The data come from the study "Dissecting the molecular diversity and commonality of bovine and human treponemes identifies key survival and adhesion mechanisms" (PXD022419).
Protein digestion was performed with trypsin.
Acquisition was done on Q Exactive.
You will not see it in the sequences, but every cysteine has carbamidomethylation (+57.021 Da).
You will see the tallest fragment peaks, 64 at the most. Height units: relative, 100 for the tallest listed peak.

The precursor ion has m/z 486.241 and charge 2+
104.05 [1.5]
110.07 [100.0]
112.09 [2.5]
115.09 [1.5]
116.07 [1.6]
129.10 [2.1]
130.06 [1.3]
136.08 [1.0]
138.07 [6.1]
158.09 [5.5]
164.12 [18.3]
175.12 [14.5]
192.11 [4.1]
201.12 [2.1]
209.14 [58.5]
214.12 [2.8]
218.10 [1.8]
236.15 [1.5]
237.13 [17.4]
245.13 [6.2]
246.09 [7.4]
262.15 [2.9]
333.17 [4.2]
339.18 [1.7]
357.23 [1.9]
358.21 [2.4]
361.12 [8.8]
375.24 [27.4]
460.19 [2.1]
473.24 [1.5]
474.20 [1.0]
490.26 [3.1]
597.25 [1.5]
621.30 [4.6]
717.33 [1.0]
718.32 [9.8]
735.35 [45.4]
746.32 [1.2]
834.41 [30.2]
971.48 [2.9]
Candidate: HVNMDLSR
Probability: 0.99
Other candidates: none
Modified residues: none | Bond coverage: 7 of 7 | Source protein: Factor H binding protein B domain-containing protein (TPHV1_40117, A0A0B7GVB5) | Residues: 299-306 | Precursor neutral mass: 970.467 Da | Order taken from the database: none
Peak annotations: y1 175.12, y2 262.15, y3 375.24, y4 490.26, y5 621.30, y6 735.35, y7 834.41, b2 237.13, b5 597.25, y1-17 158.09, y2-17 245.13, y3-18 357.23, y3-17 358.21, y4-17 473.24, y6-18 717.33, y6-17 718.32, b3-18 333.17, a2 209.14, p 971.48, LS internal 201.12, VN internal 214.12, NM-28 internal 218.10, NM internal 246.09, NMD internal 361.12, VNMD internal 460.19, NMDL internal 474.20, M immonium 104.05, H immonium 110.07, R-17 immonium 112.09